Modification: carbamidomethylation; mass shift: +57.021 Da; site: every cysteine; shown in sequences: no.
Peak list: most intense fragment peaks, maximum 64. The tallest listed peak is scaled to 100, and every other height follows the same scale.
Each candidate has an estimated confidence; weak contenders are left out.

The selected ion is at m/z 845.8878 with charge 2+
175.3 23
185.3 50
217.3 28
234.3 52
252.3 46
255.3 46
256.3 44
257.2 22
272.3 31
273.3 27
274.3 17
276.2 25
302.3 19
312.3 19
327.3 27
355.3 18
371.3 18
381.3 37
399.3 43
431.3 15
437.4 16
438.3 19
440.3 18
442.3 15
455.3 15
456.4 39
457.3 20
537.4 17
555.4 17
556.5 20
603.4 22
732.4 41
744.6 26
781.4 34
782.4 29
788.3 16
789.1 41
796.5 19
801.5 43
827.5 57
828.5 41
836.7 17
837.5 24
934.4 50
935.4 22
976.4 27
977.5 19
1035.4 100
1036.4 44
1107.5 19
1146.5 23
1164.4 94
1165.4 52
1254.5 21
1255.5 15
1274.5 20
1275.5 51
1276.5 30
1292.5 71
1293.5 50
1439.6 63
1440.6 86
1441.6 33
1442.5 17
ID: DK[Label:13C(6)15N(2)]FQETSDEFEAAR[Label:13C(6)15N(4)]
Assignment confidence: 99%
Lower-ranked matches: none close
Elemental formula: C59[13C]12H105N13[15N]6O28
Calculated monoisotopic mass: 1689.7601 Da
Precursor mass error: +0.6 ppm
Taxon: Homo sapiens
Precursor neutral mass: 1689.761 Da
Order not shown by the fragments: D1-K2, S7-D8
Assignments:
y1 185.3
y3 327.3
y4 456.4
y5 603.4
y6 732.4
y8 934.4
y9 1035.4
y10 1164.4
y11 1292.5
y12 1439.6
b2 252.3
b3 399.3
y4-H2O 438.3
y10-H2O 1146.5
b2-H2O 234.3
b3-H2O 381.3
a3 371.3
y8 iso1 935.4
y9 iso1 1036.4
y10 iso1 1165.4
y11 iso1 1293.5

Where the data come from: Sample organism: Homo sapiens. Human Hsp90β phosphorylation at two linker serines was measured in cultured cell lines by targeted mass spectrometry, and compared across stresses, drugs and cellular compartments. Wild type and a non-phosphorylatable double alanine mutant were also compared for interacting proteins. Instrument = Orbitrap Fusion. Fragment m/z values are accurate only to about 0.5.